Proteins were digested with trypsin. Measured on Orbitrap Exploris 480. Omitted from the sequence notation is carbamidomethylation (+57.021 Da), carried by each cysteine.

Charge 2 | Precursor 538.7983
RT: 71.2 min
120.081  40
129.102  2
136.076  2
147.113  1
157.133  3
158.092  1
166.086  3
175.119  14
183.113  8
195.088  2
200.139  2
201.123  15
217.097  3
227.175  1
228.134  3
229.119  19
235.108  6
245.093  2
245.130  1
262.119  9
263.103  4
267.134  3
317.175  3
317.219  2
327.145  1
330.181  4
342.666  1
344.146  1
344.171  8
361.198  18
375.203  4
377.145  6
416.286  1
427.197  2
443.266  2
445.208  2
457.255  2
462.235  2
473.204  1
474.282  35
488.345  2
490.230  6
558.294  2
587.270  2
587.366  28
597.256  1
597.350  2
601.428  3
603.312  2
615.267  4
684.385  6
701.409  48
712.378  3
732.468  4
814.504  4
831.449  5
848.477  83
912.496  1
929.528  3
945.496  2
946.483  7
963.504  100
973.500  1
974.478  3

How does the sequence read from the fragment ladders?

For precursor m/z 538.7983 and charge 2+: neutral mass 1075.582 Da.

y series, read from the C-terminus, beginning at water plus a proton (19.018):
y1 175.119: +156.101 = R
y2 361.198: +186.079 = W
y3 474.282: +113.084 = L/I
y4 587.366: +113.084 = L/I
y5 701.409: +114.043 = N
y6 848.477: +147.068 = F
y7 963.504: +115.027 = D
Step from the final y ion to the whole peptide (MH+): 113.09 = L/I

Start at 1.007 (a proton) and follow the b series from the N-terminus:
b2 229.119: +228.112 = tentatively D + L/I, or E + V, or M + P, order unknown
b4 490.230: +261.111 = tentatively F + N, order unknown
b5 603.312: +113.082 = L/I
The last b ion falls 455.27 short of MH+ minus water, which corresponds to an unassigned stretch

The peptide that matches is IDFNIIWR, with a calculated mass of 1075.581 Da. The steps do not tell L from I, so the letters chosen there are not shown by the ladders.

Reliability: confident
Peak annotations: y7 = 963.50 | y6 = 848.48 | y5 = 701.41 | Imm-F = 120.08 | y3 = 474.28 | y4 = 587.37 | b2 = 229.12 | y2 = 361.20 | a2 = 201.12 | y1 = 175.12 | int. FN = 262.12 | y2-NH3 = 344.17 | y7-NH3 = 946.48 | b4 = 490.23 | int. DF-CO = 235.11 | y5-NH3 = 684.39 | int. DFN = 377.15 | y6-NH3 = 831.45 | int. DF = 263.10 | int. FNI = 375.20 | int. NI = 228.13 | b5 = 603.31 | y3-NH3 = 457.26 | y7-H2O = 945.50 | a4 = 462.24 | int. NI-CO = 200.14 | b4-NH3 = 473.20 | int. II = 227.18 | y1-NH3 = 158.09